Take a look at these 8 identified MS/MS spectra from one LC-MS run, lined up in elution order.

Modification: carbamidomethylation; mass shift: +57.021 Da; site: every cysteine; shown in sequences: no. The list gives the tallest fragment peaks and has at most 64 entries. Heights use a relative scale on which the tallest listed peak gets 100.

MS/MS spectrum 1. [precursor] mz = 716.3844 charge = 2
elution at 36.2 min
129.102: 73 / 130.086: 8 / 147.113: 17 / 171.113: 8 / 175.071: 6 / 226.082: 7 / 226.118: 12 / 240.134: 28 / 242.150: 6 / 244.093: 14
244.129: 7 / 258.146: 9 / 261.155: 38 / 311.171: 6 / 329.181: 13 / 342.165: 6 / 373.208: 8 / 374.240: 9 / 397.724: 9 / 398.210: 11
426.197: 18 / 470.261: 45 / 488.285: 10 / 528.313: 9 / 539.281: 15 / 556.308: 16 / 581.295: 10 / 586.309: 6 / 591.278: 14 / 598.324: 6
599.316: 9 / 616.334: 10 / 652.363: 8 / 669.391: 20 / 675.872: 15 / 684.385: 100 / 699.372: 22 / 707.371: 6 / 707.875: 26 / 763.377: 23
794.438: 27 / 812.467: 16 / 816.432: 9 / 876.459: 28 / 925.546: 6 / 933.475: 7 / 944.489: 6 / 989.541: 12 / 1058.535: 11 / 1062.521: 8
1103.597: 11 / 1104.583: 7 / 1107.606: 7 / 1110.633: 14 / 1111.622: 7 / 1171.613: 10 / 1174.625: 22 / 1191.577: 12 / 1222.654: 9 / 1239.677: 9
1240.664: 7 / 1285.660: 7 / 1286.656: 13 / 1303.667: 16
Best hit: KEANLLM[+15.9949]QNLNK (confident)
PTMs: oxidation on M7
Theoretical neutral mass: 1430.7551 Da
Bonds covered: 11 of 11
Neutral mass: 1430.754 Da
Matched peaks:
129.102: 73 (y1-H2O) / 130.086: 8 (y1-NH3) / 147.113: 17 (y1) / 171.113: 8 (none) / 175.071: 6 (none) / 226.082: 7 (none) / 226.118: 12 (none) / 240.134: 28 (b2-H2O) / 242.150: 6 (none) / 244.093: 14 (none)
244.129: 7 (y2-NH3) / 258.146: 9 (b2) / 261.155: 38 (y2) / 311.171: 6 (b3-H2O) / 329.181: 13 (b3) / 342.165: 6 (none) / 373.208: 8 (none) / 374.240: 9 (y3) / 397.724: 9 (none) / 398.210: 11 (none)
426.197: 18 (b4-NH3) / 470.261: 45 (none) / 488.285: 10 (y4) / 528.313: 9 (a5) / 539.281: 15 (b5-NH3) / 556.308: 16 (b5) / 581.295: 10 (none) / 586.309: 6 (b10(2+)) / 591.278: 14 (none) / 598.324: 6 (none)
599.316: 9 (y5-NH3) / 616.334: 10 (y5) / 652.363: 8 (b6-NH3) / 669.391: 20 (b6) / 675.872: 15 (none) / 684.385: 100 (prec-CH4SO(2+)) / 699.372: 22 (none) / 707.371: 6 (prec-H2O(2+)) / 707.875: 26 (prec-NH3(2+)) / 763.377: 23 (y6)
794.438: 27 (none) / 812.467: 16 (y7-CH4SO) / 816.432: 9 (b7) / 876.459: 28 (y7) / 925.546: 6 (y8-CH4SO) / 933.475: 7 (none) / 944.489: 6 (b8) / 989.541: 12 (y8) / 1058.535: 11 (b9) / 1062.521: 8 (none)
1103.597: 11 (y9) / 1104.583: 7 (none) / 1107.606: 7 (none) / 1110.633: 14 (y10-CH4SO) / 1111.622: 7 (none) / 1171.613: 10 (b10) / 1174.625: 22 (y10) / 1191.577: 12 (none) / 1222.654: 9 (none) / 1239.677: 9 (none)
1240.664: 7 (none) / 1285.660: 7 (b11) / 1286.656: 13 (y11-NH3) / 1303.667: 16 (y11)

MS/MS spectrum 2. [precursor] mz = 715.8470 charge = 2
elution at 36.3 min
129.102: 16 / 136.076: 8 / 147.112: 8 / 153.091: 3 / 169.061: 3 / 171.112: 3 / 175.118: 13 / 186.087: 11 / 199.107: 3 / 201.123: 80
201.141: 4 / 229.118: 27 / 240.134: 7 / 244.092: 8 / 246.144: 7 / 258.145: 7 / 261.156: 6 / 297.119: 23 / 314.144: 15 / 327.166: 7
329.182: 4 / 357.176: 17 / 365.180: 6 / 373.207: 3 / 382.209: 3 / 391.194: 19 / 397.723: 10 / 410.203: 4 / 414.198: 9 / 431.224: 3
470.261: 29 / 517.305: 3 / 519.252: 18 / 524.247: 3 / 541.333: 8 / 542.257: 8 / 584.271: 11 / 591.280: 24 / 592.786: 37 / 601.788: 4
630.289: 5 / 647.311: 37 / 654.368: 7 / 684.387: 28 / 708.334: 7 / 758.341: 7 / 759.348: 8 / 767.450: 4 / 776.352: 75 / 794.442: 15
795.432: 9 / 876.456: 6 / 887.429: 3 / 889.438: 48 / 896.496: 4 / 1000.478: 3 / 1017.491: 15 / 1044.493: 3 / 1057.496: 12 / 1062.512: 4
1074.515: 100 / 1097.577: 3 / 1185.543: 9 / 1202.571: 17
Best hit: DIQGQIEQQSER (confident)
PTMs: none
Theoretical neutral mass: 1429.6797 Da
Bonds covered: 9 of 11
Neutral mass: 1429.679 Da
Matched peaks:
129.102: 16 (none) / 136.076: 8 (none) / 147.112: 8 (none) / 153.091: 3 (none) / 169.061: 3 (none) / 171.112: 3 (none) / 175.118: 13 (y1) / 186.087: 11 (internal QG) / 199.107: 3 (none) / 201.123: 80 (a2)
201.141: 4 (none) / 229.118: 27 (b2) / 240.134: 7 (none) / 244.092: 8 (none) / 246.144: 7 (none) / 258.145: 7 (none) / 261.156: 6 (none) / 297.119: 23 (none) / 314.144: 15 (internal QGQ) / 327.166: 7 (none)
329.182: 4 (a3) / 357.176: 17 (b3) / 365.180: 6 (none) / 373.207: 3 (none) / 382.209: 3 (none) / 391.194: 19 (y3) / 397.723: 10 (none) / 410.203: 4 (none) / 414.198: 9 (b4) / 431.224: 3 (none)
470.261: 29 (none) / 517.305: 3 (none) / 519.252: 18 (y4) / 524.247: 3 (b5-H2O) / 541.333: 8 (none) / 542.257: 8 (b5) / 584.271: 11 (none) / 591.280: 24 (none) / 592.786: 37 (y10-H2O(2+)) / 601.788: 4 (y10(2+))
630.289: 5 (y5-NH3) / 647.311: 37 (y5) / 654.368: 7 (none) / 684.387: 28 (none) / 708.334: 7 (none) / 758.341: 7 (y6-H2O) / 759.348: 8 (none) / 767.450: 4 (none) / 776.352: 75 (y6) / 794.442: 15 (none)
795.432: 9 (none) / 876.456: 6 (none) / 887.429: 3 (none) / 889.438: 48 (y7) / 896.496: 4 (none) / 1000.478: 3 (none) / 1017.491: 15 (y8) / 1044.493: 3 (none) / 1057.496: 12 (y9-NH3) / 1062.512: 4 (none)
1074.515: 100 (y9) / 1097.577: 3 (none) / 1185.543: 9 (y10-NH3) / 1202.571: 17 (y10)

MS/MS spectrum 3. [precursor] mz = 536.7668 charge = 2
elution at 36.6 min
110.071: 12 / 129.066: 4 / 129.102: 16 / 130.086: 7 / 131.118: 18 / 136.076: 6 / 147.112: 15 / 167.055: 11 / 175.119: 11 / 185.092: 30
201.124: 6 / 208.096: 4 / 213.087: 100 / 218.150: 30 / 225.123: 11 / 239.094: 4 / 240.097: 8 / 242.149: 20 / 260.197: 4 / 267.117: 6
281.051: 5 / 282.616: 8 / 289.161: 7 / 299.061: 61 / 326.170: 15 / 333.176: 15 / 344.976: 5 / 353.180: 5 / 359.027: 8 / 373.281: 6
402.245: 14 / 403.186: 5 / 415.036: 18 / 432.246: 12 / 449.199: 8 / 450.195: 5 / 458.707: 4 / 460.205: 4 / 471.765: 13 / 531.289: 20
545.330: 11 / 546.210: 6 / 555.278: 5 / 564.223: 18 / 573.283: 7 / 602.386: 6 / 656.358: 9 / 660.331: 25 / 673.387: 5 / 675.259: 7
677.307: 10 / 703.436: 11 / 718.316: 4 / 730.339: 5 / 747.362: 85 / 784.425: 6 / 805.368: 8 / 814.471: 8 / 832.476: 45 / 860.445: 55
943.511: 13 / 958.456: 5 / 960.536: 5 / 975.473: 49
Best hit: PDISEELNR (confident)
PTMs: none
Theoretical neutral mass: 1071.5197 Da
Bonds covered: 8 of 8
Neutral mass: 1071.519 Da
Matched peaks:
110.071: 12 (none) / 129.066: 4 (none) / 129.102: 16 (none) / 130.086: 7 (none) / 131.118: 18 (none) / 136.076: 6 (none) / 147.112: 15 (none) / 167.055: 11 (none) / 175.119: 11 (y1) / 185.092: 30 (a2)
201.124: 6 (internal IS) / 208.096: 4 (none) / 213.087: 100 (b2) / 218.150: 30 (none) / 225.123: 11 (none) / 239.094: 4 (none) / 240.097: 8 (none) / 242.149: 20 (none) / 260.197: 4 (none) / 267.117: 6 (none)
281.051: 5 (none) / 282.616: 8 (none) / 289.161: 7 (y2) / 299.061: 61 (none) / 326.170: 15 (b3) / 333.176: 15 (none) / 344.976: 5 (none) / 353.180: 5 (none) / 359.027: 8 (none) / 373.281: 6 (none)
402.245: 14 (y3) / 403.186: 5 (none) / 415.036: 18 (none) / 432.246: 12 (none) / 449.199: 8 (none) / 450.195: 5 (none) / 458.707: 4 (none) / 460.205: 4 (none) / 471.765: 13 (none) / 531.289: 20 (y4)
545.330: 11 (none) / 546.210: 6 (none) / 555.278: 5 (none) / 564.223: 18 (none) / 573.283: 7 (none) / 602.386: 6 (none) / 656.358: 9 (none) / 660.331: 25 (y5) / 673.387: 5 (none) / 675.259: 7 (none)
677.307: 10 (none) / 703.436: 11 (none) / 718.316: 4 (none) / 730.339: 5 (y6-NH3) / 747.362: 85 (y6) / 784.425: 6 (none) / 805.368: 8 (none) / 814.471: 8 (none) / 832.476: 45 (none) / 860.445: 55 (y7)
943.511: 13 (none) / 958.456: 5 (none) / 960.536: 5 (none) / 975.473: 49 (y8)

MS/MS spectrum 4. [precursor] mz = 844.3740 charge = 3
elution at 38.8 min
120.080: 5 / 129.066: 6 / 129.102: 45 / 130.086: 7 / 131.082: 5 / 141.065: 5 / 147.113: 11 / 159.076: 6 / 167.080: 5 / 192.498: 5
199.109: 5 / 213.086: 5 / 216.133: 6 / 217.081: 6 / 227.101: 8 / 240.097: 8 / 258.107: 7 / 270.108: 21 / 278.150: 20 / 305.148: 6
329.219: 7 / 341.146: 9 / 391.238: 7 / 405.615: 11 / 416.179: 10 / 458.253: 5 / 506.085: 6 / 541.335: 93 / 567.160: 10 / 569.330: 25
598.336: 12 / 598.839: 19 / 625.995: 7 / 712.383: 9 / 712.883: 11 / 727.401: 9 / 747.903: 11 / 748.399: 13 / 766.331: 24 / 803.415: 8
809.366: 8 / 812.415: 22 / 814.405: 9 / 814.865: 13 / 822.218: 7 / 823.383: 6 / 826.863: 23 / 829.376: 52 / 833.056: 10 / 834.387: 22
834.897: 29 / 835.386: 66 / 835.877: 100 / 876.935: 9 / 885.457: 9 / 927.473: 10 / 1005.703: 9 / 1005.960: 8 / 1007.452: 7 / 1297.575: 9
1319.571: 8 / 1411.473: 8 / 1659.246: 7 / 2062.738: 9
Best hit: [+43.0058]-DCEETTEEAGREPVASGEPPTVK (probable)
PTMs: carbamylation on the N-terminus
Theoretical neutral mass: 2530.1129 Da
Bonds covered: 9 of 22
Neutral mass: 2530.100 Da
Matched peaks:
120.080: 5 (none) / 129.066: 6 (none) / 129.102: 45 (y1-H2O) / 130.086: 7 (y1-NH3) / 131.082: 5 (none) / 141.065: 5 (none) / 147.113: 11 (y1) / 159.076: 6 (none) / 167.080: 5 (none) / 192.498: 5 (none)
199.109: 5 (none) / 213.086: 5 (none) / 216.133: 6 (none) / 217.081: 6 (none) / 227.101: 8 (none) / 240.097: 8 (internal EAG-H2O) / 258.107: 7 (internal EAG) / 270.108: 21 (none) / 278.150: 20 (none) / 305.148: 6 (none)
329.219: 7 (y3-H2O) / 341.146: 9 (none) / 391.238: 7 (none) / 405.615: 11 (none) / 416.179: 10 (none) / 458.253: 5 (none) / 506.085: 6 (none) / 541.335: 93 (y5) / 567.160: 10 (none) / 569.330: 25 (none)
598.336: 12 (none) / 598.839: 19 (none) / 625.995: 7 (none) / 712.383: 9 (y14(2+)) / 712.883: 11 (y14(2+) iso1) / 727.401: 9 (y7) / 747.903: 11 (y15(2+)) / 748.399: 13 (y15(2+) iso1) / 766.331: 24 (none) / 803.415: 8 (y16-H2O(2+))
809.366: 8 (none) / 812.415: 22 (y16(2+)) / 814.405: 9 (none) / 814.865: 13 (none) / 822.218: 7 (none) / 823.383: 6 (none) / 826.863: 23 (none) / 829.376: 52 (none) / 833.056: 10 (none) / 834.387: 22 (none)
834.897: 29 (none) / 835.386: 66 (none) / 835.877: 100 (none) / 876.935: 9 (y17(2+)) / 885.457: 9 (y9) / 927.473: 10 (y18(2+)) / 1005.703: 9 (none) / 1005.960: 8 (none) / 1007.452: 7 (none) / 1297.575: 9 (none)
1319.571: 8 (none) / 1411.473: 8 (none) / 1659.246: 7 (none) / 2062.738: 9 (none)

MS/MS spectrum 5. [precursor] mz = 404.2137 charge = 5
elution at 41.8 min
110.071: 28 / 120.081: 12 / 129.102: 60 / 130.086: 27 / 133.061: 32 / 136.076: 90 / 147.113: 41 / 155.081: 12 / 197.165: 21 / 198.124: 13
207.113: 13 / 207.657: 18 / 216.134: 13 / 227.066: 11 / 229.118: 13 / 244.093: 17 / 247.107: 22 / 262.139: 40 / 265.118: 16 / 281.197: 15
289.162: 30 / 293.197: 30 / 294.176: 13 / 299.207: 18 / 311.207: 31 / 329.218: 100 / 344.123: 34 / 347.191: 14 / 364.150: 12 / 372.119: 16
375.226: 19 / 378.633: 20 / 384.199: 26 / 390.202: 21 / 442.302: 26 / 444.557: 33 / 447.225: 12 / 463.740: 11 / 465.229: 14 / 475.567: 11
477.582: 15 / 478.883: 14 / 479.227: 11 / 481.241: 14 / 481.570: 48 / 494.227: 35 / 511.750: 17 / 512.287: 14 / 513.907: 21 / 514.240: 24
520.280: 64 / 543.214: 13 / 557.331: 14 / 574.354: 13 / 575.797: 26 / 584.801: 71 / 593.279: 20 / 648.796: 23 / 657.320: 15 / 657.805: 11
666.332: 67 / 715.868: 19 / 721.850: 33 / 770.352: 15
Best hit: KSIIDQYELREEHLDK via the M+1 peak (probable)
PTMs: none
Theoretical neutral mass: 2015.0324 Da
Bonds covered: 12 of 15
Neutral mass: 2016.032 Da (M+1 peak)
Matched peaks:
110.071: 28 (immonium H) / 120.081: 12 (none) / 129.102: 60 (y1-H2O) / 130.086: 27 (y1-NH3) / 133.061: 32 (none) / 136.076: 90 (immonium Y) / 147.113: 41 (y1) / 155.081: 12 (none) / 197.165: 21 (none) / 198.124: 13 (b2-H2O)
207.113: 13 (none) / 207.657: 18 (none) / 216.134: 13 (b2) / 227.066: 11 (none) / 229.118: 13 (internal ID) / 244.093: 17 (internal DQ) / 247.107: 22 (none) / 262.139: 40 (y2) / 265.118: 16 (none) / 281.197: 15 (none)
289.162: 30 (none) / 293.197: 30 (none) / 294.176: 13 (none) / 299.207: 18 (none) / 311.207: 31 (b3-H2O) / 329.218: 100 (b3) / 344.123: 34 (none) / 347.191: 14 (y8(3+)) / 364.150: 12 (none) / 372.119: 16 (none)
375.226: 19 (y3) / 378.633: 20 (none) / 384.199: 26 (none) / 390.202: 21 (y9(3+)) / 442.302: 26 (b4) / 444.557: 33 (y10(3+)) / 447.225: 12 (none) / 463.740: 11 (y7(2+)) / 465.229: 14 (none) / 475.567: 11 (none)
477.582: 15 (none) / 478.883: 14 (none) / 479.227: 11 (none) / 481.241: 14 (none) / 481.570: 48 (none) / 494.227: 35 (none) / 511.750: 17 (none) / 512.287: 14 (y4) / 513.907: 21 (none) / 514.240: 24 (none)
520.280: 64 (y8(2+)) / 543.214: 13 (none) / 557.331: 14 (b5) / 574.354: 13 (none) / 575.797: 26 (y9-H2O(2+)) / 584.801: 71 (y9(2+)) / 593.279: 20 (none) / 648.796: 23 (none) / 657.320: 15 (none) / 657.805: 11 (none)
666.332: 67 (y10(2+)) / 715.868: 19 (none) / 721.850: 33 (y11-NH3(2+)) / 770.352: 15 (none)

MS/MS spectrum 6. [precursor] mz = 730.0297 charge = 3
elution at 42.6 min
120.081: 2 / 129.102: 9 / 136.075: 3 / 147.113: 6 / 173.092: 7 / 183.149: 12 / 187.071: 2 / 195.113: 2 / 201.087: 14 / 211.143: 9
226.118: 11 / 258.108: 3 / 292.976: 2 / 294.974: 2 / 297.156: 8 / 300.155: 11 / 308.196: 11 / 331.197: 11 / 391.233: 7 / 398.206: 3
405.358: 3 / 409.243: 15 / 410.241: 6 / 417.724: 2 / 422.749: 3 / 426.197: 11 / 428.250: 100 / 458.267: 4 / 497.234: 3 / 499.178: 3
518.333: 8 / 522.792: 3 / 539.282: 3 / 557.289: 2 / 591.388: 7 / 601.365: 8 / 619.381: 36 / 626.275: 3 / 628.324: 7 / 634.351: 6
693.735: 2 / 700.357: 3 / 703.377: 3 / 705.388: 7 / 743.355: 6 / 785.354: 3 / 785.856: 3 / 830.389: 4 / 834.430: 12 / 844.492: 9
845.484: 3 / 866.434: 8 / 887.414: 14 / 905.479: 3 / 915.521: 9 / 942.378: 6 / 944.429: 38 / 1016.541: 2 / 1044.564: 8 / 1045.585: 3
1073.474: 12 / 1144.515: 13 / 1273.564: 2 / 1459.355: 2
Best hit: PLPPLTPQAEAEGGSDAEPPSK (confident)
PTMs: none
Theoretical neutral mass: 2187.0695 Da
Bonds covered: 17 of 21
Neutral mass: 2187.067 Da
Matched peaks:
120.081: 2 (none) / 129.102: 9 (y1-H2O) / 136.075: 3 (none) / 147.113: 6 (y1) / 173.092: 7 (internal AE-CO) / 183.149: 12 (a2) / 187.071: 2 (internal EG) / 195.113: 2 (internal PP) / 201.087: 14 (internal AE) / 211.143: 9 (b2)
226.118: 11 (internal PQ) / 258.108: 3 (internal AEG) / 292.976: 2 (none) / 294.974: 2 (none) / 297.156: 8 (internal PQA) / 300.155: 11 (none) / 308.196: 11 (b3) / 331.197: 11 (y3) / 391.233: 7 (none) / 398.206: 3 (internal TPQA)
405.358: 3 (none) / 409.243: 15 (internal PPLT) / 410.241: 6 (y4-H2O) / 417.724: 2 (none) / 422.749: 3 (none) / 426.197: 11 (internal PQAE) / 428.250: 100 (y4) / 458.267: 4 (none) / 497.234: 3 (internal PQAEA) / 499.178: 3 (none)
518.333: 8 (b5) / 522.792: 3 (none) / 539.282: 3 (y5-H2O) / 557.289: 2 (y5) / 591.388: 7 (a6) / 601.365: 8 (b6-H2O) / 619.381: 36 (b6) / 626.275: 3 (internal PQAEAE) / 628.324: 7 (y6) / 634.351: 6 (internal PPLTPQ)
693.735: 2 (none) / 700.357: 3 (none) / 703.377: 3 (none) / 705.388: 7 (none) / 743.355: 6 (y7) / 785.354: 3 (y16(2+)) / 785.856: 3 (y16(2+) iso1) / 830.389: 4 (y8) / 834.430: 12 (none) / 844.492: 9 (b8)
845.484: 3 (none) / 866.434: 8 (none) / 887.414: 14 (y9) / 905.479: 3 (none) / 915.521: 9 (b9) / 942.378: 6 (none) / 944.429: 38 (y10) / 1016.541: 2 (none) / 1044.564: 8 (b10) / 1045.585: 3 (none)
1073.474: 12 (y11) / 1144.515: 13 (y12) / 1273.564: 2 (y13) / 1459.355: 2 (none)

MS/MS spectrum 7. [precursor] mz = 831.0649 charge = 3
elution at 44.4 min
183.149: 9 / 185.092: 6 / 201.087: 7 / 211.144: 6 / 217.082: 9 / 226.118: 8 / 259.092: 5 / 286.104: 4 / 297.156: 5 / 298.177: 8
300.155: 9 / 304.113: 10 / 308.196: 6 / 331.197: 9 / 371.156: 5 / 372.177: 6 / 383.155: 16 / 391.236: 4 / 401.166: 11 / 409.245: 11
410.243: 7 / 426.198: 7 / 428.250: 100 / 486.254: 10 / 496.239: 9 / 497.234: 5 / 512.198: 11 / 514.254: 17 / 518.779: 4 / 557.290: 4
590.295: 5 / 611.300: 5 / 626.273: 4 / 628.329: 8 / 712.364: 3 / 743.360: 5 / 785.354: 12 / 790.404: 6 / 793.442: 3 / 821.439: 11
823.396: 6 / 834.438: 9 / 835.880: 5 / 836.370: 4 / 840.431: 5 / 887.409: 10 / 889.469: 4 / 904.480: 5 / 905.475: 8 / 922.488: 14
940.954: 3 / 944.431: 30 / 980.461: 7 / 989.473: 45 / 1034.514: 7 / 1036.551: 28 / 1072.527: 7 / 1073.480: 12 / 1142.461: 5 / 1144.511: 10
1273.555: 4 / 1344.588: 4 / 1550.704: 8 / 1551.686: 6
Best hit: SESPLPPLTPQAEAEGGSDAEPPSK (confident)
PTMs: none
Theoretical neutral mass: 2490.1762 Da
Bonds covered: 18 of 24
Neutral mass: 2490.173 Da
Matched peaks:
183.149: 9 (internal PL-CO) / 185.092: 6 (internal SP) / 201.087: 7 (internal AE) / 211.144: 6 (internal PL) / 217.082: 9 (b2) / 226.118: 8 (internal PQ) / 259.092: 5 (none) / 286.104: 4 (b3-H2O) / 297.156: 5 (internal PQA) / 298.177: 8 (internal SPL)
300.155: 9 (none) / 304.113: 10 (b3) / 308.196: 6 (internal PLP) / 331.197: 9 (y3) / 371.156: 5 (none) / 372.177: 6 (none) / 383.155: 16 (b4-H2O) / 391.236: 4 (none) / 401.166: 11 (b4) / 409.245: 11 (internal PPLT)
410.243: 7 (y4-H2O) / 426.198: 7 (internal PQAE) / 428.250: 100 (y4) / 486.254: 10 (a5) / 496.239: 9 (b5-H2O) / 497.234: 5 (internal PQAEA) / 512.198: 11 (none) / 514.254: 17 (b5) / 518.779: 4 (none) / 557.290: 4 (y5)
590.295: 5 (none) / 611.300: 5 (b6) / 626.273: 4 (internal PQAEAE) / 628.329: 8 (y6) / 712.364: 3 (none) / 743.360: 5 (y7) / 785.354: 12 (y16(2+)) / 790.404: 6 (none) / 793.442: 3 (a8) / 821.439: 11 (b8)
823.396: 6 (none) / 834.438: 9 (none) / 835.880: 5 (y17(2+)) / 836.370: 4 (none) / 840.431: 5 (none) / 887.409: 10 (y9) / 889.469: 4 (none) / 904.480: 5 (b9-H2O) / 905.475: 8 (none) / 922.488: 14 (b9)
940.954: 3 (y19(2+)) / 944.431: 30 (y10) / 980.461: 7 (y20-H2O(2+)) / 989.473: 45 (y20(2+)) / 1034.514: 7 (none) / 1036.551: 28 (none) / 1072.527: 7 (none) / 1073.480: 12 (y11) / 1142.461: 5 (none) / 1144.511: 10 (y12)
1273.555: 4 (y13) / 1344.588: 4 (y14) / 1550.704: 8 (none) / 1551.686: 6 (y16-H2O)

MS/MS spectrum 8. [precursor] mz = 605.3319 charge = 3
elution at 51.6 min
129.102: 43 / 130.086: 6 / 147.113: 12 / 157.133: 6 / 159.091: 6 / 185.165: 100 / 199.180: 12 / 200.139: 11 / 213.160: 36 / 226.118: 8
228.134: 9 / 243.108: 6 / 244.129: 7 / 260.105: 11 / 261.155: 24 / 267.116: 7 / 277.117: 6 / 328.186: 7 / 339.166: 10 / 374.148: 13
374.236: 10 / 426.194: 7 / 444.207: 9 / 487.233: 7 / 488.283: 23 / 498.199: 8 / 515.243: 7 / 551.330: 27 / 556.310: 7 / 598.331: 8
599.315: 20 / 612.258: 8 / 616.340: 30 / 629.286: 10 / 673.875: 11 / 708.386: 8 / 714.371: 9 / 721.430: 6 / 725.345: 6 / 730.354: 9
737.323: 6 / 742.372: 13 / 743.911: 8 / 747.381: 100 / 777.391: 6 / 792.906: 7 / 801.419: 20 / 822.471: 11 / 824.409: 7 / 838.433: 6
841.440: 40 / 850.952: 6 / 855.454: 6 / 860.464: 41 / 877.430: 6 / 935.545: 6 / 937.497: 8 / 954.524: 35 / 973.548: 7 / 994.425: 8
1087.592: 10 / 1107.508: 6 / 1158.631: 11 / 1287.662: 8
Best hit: [+43.0058]-KGLGKEANLLMQNLNK (probable)
PTMs: carbamylation on the N-terminus
Theoretical neutral mass: 1812.9880 Da
Bonds covered: 12 of 15
Neutral mass: 1812.974 Da
Matched peaks:
129.102: 43 (y1-H2O) / 130.086: 6 (y1-NH3) / 147.113: 12 (y1) / 157.133: 6 (none) / 159.091: 6 (none) / 185.165: 100 (none) / 199.180: 12 (none) / 200.139: 11 (internal NL-CO) / 213.160: 36 (none) / 226.118: 8 (none)
228.134: 9 (internal NL) / 243.108: 6 (internal QN) / 244.129: 7 (y2-NH3) / 260.105: 11 (internal MQ) / 261.155: 24 (y2) / 267.116: 7 (none) / 277.117: 6 (none) / 328.186: 7 (none) / 339.166: 10 (none) / 374.148: 13 (internal MQN)
374.236: 10 (y3) / 426.194: 7 (none) / 444.207: 9 (none) / 487.233: 7 (internal LMQN) / 488.283: 23 (y4) / 498.199: 8 (none) / 515.243: 7 (none) / 551.330: 27 (none) / 556.310: 7 (none) / 598.331: 8 (none)
599.315: 20 (y5-NH3) / 612.258: 8 (none) / 616.340: 30 (y5) / 629.286: 10 (none) / 673.875: 11 (none) / 708.386: 8 (y12(2+)) / 714.371: 9 (none) / 721.430: 6 (none) / 725.345: 6 (none) / 730.354: 9 (y6-NH3)
737.323: 6 (none) / 742.372: 13 (none) / 743.911: 8 (none) / 747.381: 100 (y6) / 777.391: 6 (none) / 792.906: 7 (none) / 801.419: 20 (none) / 822.471: 11 (none) / 824.409: 7 (none) / 838.433: 6 (none)
841.440: 40 (none) / 850.952: 6 (none) / 855.454: 6 (none) / 860.464: 41 (y7) / 877.430: 6 (none) / 935.545: 6 (none) / 937.497: 8 (none) / 954.524: 35 (none) / 973.548: 7 (y8) / 994.425: 8 (none)
1087.592: 10 (y9) / 1107.508: 6 (none) / 1158.631: 11 (y10) / 1287.662: 8 (y11)

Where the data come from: Source organism: Homo sapiens. Method used for fragmentation: HCD.